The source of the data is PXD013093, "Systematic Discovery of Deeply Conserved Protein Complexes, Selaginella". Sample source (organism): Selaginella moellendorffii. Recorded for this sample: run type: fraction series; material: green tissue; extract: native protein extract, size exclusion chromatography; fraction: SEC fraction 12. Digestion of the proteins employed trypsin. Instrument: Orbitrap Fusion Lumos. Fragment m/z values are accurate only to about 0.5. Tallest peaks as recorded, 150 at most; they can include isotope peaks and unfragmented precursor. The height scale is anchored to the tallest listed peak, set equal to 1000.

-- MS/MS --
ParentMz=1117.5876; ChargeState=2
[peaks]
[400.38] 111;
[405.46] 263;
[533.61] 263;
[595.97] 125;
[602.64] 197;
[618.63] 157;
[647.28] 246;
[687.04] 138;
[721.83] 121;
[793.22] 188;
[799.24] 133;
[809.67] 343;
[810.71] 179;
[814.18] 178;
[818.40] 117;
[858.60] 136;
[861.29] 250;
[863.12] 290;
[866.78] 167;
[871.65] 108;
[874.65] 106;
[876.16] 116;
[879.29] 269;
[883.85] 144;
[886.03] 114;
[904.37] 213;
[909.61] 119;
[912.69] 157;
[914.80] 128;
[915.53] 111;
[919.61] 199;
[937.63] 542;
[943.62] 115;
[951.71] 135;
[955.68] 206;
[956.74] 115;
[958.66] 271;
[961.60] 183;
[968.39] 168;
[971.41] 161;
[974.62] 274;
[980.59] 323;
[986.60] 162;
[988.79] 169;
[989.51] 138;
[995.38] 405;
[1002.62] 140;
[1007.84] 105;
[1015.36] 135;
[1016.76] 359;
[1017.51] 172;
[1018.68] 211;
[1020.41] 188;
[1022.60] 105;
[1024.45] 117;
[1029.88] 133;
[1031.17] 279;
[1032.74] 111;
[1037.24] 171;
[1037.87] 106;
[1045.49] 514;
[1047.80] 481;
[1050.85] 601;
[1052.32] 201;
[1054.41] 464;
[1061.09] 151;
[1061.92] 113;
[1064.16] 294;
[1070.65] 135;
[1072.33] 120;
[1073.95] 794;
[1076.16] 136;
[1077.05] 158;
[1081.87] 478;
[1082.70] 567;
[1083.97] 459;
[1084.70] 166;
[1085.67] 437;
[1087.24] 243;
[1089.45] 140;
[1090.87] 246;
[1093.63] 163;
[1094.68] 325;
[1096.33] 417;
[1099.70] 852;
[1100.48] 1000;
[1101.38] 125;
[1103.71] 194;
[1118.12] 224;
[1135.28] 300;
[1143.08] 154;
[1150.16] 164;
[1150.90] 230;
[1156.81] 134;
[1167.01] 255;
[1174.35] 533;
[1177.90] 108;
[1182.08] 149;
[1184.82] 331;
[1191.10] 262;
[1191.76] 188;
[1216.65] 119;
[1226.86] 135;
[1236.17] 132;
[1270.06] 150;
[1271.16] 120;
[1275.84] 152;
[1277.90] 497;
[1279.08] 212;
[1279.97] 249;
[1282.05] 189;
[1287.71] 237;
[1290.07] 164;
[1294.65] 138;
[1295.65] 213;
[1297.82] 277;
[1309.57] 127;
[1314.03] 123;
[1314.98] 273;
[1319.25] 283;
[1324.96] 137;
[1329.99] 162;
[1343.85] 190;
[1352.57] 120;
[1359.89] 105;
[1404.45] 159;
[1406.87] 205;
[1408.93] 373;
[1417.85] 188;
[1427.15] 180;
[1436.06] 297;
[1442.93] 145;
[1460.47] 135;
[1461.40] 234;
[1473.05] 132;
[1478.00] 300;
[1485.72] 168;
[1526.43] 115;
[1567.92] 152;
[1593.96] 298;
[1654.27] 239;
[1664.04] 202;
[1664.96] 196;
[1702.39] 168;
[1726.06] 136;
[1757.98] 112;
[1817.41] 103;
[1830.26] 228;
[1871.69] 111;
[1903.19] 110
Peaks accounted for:
405.46	y5
809.67	y8
919.61	y9-H2O
937.63	y9
1032.74	y10-H2O
1050.85	y10
1085.67	b11
1184.82	b12
1277.90	y12
1279.08	y12 M+1
1297.82	b13
1406.87	y13
1408.93	b14-NH3
1478.00	y14
1664.04	y16
1664.96	y16 M+1
Likeliest peptide: TIVSGLDAAEQVLQYLQGSGGK
ID confidence: 0.90
Modified residues: none | Theoretical neutral mass: 2233.1590 Da | Explained intensity: 15% | Backbone bonds with an ion: 9 of 21 | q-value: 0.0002 | Observed mass: 2233.161 Da